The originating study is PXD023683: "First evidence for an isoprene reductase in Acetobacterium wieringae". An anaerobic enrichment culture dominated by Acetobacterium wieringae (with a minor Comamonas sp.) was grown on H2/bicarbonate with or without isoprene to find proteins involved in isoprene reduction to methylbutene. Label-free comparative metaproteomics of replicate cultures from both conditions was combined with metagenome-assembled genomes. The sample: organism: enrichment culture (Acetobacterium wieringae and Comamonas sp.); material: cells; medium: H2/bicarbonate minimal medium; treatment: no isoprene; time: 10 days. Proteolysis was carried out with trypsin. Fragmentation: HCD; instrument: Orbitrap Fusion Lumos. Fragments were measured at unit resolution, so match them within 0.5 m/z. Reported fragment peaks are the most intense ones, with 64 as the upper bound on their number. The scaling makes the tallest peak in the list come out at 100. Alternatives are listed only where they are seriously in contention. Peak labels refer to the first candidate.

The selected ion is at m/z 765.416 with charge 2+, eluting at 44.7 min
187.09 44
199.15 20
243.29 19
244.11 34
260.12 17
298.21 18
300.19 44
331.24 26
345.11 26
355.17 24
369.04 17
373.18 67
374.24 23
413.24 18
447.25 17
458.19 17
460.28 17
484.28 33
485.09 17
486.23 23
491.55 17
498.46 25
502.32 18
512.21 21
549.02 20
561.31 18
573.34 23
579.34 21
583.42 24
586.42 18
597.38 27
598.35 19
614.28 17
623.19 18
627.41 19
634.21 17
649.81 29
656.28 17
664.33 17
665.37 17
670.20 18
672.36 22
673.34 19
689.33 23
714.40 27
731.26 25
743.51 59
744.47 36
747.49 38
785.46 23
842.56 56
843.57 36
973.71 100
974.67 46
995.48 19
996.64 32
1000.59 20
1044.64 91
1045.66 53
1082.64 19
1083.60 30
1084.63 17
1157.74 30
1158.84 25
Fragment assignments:
187.09,b2
244.11,b3
260.12,y2
331.24,y3
345.11,a4
355.17,b4-18
373.18,b4
374.24,b4 M+1
458.19,a5
460.28,y4
486.23,b5
573.34,y5
579.34,y11(2+)
672.36,y6 or y13(2+)
743.51,y7
744.47,y7 M+1
842.56,y8
843.57,y8 M+1
973.71,y9
974.67,y9 M+1
1044.64,y10
1045.66,y10 M+1
1157.74,y11
1158.84,y11 M+1
Suggested sequence: GEGELAMVAVLEAIK [50%]; GEGELAMVAVLEALK [50%]
The sequence fits with Ile and with Leu.
Measured neutral mass: 1528.817 Da